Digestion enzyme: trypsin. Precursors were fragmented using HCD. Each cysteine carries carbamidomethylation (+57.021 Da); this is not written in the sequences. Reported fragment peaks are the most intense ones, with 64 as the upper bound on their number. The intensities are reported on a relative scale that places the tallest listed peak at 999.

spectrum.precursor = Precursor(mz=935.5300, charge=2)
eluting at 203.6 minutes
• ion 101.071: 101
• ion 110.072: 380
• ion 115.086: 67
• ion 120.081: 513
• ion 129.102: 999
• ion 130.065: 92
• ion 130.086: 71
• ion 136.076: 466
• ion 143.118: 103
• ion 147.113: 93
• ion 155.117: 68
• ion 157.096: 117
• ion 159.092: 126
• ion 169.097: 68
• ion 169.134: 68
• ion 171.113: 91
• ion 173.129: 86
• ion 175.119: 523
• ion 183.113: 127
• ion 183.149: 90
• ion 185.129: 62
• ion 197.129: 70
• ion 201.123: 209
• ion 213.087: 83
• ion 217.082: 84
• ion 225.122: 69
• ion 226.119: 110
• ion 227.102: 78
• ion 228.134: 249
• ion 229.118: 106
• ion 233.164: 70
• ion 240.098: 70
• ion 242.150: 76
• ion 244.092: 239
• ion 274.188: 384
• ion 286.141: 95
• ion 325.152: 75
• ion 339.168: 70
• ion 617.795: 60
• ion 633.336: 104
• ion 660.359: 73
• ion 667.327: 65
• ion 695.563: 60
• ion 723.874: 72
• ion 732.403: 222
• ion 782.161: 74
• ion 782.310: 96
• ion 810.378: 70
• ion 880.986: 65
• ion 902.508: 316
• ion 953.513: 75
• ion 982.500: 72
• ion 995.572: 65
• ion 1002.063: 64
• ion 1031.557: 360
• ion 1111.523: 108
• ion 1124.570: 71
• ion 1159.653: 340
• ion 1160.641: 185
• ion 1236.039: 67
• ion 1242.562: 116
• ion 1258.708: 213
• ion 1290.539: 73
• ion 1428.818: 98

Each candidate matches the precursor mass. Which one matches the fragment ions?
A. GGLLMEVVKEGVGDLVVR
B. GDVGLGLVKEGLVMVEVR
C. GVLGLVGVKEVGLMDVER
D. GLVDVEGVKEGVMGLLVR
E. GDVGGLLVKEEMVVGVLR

B fits best. Matching the b and y ions to the spectrum gives 3 for A, 9 for B, 2 for C, 3 for D and 5 for E.

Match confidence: 0.99
Fragment annotation: 175.119 -> y1 | 228.134 -> internal-GLG | 274.188 -> y2 | 633.336 -> y5 | 732.403 -> y6 | 902.508 -> y8 | 1031.557 -> y9 | 1159.653 -> y10 | 1258.708 -> y11 | 1428.818 -> y13